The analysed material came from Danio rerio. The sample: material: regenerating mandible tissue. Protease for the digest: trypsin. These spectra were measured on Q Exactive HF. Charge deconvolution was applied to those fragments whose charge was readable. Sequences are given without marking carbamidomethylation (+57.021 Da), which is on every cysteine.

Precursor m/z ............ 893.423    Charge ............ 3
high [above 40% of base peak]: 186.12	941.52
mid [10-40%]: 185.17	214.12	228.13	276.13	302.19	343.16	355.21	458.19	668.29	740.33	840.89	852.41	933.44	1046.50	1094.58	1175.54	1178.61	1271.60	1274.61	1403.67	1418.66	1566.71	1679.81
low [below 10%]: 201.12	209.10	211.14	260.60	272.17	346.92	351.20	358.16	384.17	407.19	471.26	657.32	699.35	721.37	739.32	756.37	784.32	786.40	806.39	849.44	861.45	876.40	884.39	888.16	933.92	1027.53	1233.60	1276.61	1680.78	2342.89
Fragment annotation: y3 +FGK at 351.20, y6 +SDD at 668.29, y7 +A at 739.32, y8 +L at 852.41, y10 +GH at 1046.50, y11 +E at 1175.54, y12 +V at 1274.61, y13 +E at 1403.67, y14 +Y at 1566.71, y15 +L at 1679.81, y16++ +W at 933.44, b2 +NV at 214.12, b3 +E at 343.16, b4 +D at 458.19, a2 at 186.12, int. EDI at 358.16
Ranking: {"NVEDIELWLYEVEGHLASDDFGK": 0.99}
Modifications: none
Theoretical neutral mass: 2677.2548 Da
Explained intensity: 44%
Bond coverage: 14 of 22
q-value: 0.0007
Observed mass: 2677.247 Da
Stretches of unproven order: N1-V2, I5-L7, G14-H15, S18-D20, F21-K23